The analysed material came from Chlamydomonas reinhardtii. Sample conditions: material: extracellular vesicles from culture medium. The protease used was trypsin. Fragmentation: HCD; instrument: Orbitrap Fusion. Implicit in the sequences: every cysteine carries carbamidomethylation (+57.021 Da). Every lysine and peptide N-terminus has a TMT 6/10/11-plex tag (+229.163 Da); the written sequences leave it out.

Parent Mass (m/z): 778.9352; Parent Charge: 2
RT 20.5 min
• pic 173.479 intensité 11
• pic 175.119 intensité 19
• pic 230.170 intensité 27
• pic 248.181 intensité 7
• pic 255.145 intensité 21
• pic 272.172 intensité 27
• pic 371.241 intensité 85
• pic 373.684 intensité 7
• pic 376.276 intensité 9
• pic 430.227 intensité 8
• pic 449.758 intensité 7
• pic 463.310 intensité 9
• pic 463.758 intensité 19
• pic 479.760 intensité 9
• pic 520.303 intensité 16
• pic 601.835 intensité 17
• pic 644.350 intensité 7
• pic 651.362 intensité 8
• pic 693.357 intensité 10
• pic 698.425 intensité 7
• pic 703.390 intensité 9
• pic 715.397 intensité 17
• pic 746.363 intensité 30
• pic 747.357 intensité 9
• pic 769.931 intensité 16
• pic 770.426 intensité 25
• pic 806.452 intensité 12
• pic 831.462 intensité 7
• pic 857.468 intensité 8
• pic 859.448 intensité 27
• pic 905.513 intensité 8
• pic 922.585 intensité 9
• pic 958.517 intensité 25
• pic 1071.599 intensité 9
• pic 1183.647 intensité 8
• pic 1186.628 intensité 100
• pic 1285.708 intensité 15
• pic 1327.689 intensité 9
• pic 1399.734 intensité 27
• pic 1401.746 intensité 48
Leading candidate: GSGSNNIVLDVPR
Reliability: 99%
Mods: only the fixed ones
Calculated mass: 1555.8521 Da
Matched intensity: 59%
Backbone bonds with an ion: 9 of 12
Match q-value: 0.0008
From protein: Uncharacterized protein (CHLRE_16g669000v5, A0A2K3CUC8)
Residues: 113-125
Species: Chlamydomonas reinhardtii
Measured neutral mass: 1555.856 Da
Peak annotations: y1 at 175.119; y2 at 272.172; y3 at 371.241; y6 at 698.425; y9++ at 520.303; y11 at 1183.647; b6 at 746.363; b7 at 859.448; b8 at 958.517; b9 at 1071.599; b10 at 1186.628; y2-NH3 at 255.145; p-H2O++ at 769.931; p-NH3++ at 770.426; cleaved tag at 230.170